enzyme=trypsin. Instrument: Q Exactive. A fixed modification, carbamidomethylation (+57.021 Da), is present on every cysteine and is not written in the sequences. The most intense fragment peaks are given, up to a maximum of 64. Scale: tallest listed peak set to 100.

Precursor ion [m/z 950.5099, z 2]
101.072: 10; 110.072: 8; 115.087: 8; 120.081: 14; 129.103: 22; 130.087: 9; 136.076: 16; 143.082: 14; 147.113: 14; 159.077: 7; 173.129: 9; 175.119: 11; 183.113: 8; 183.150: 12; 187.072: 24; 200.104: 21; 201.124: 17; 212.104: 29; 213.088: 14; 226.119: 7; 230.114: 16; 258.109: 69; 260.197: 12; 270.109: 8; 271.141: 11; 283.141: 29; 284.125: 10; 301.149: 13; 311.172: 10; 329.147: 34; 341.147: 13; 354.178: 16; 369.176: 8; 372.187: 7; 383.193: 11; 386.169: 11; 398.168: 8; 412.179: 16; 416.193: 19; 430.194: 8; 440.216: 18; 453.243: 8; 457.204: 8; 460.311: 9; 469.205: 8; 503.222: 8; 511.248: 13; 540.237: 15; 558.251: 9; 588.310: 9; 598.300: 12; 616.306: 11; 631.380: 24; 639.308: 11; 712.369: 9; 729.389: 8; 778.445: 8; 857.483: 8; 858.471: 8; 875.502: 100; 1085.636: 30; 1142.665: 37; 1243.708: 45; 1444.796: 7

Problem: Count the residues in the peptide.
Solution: It has 19 residues.

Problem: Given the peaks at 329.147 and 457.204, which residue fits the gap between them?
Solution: The residue matching the gap of 128.057 is glutamine (Q), residue mass 128.059.

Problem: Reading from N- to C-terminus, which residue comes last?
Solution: The residue is lysine (K).

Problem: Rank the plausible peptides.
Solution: ADAAQTVTGPLPFGNSLLK [very strong]

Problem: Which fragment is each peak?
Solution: 101.072 [immonium Q] | 115.087 [int. AA-CO] | 120.081 [immonium F] | 129.103 [y1-H2O] | 130.087 [y1-NH3] | 143.082 [int. AA] | 147.113 [y1] | 159.077 [a2] | 173.129 [int. TV-CO] | 183.113 [int. TV-H2O] | 187.072 [b2] | 200.104 [int. AQ] | 201.124 [int. TV] | 230.114 [a3] | 258.109 [b3] | 260.197 [y2] | 271.141 [int. AAQ] | 301.149 [a4] | 329.147 [b4] | 372.187 [int. AAQT] | 386.169 [int. DAAQ] | 416.193 [int. PFGN] | 457.204 [b5] | 460.311 [y4] | 503.222 [int. PFGNS] | 540.237 [b6-H2O] | 558.251 [b6] | 616.306 [int. PFGNSL] | 631.380 [y6] | 639.308 [b7-H2O] | 778.445 [y7] | 857.483 [y17 2+] | 858.471 [y8-NH3] | 875.502 [y8] | 1085.636 [y10] | 1142.665 [y11] | 1243.708 [y12]

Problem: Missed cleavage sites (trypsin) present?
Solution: No.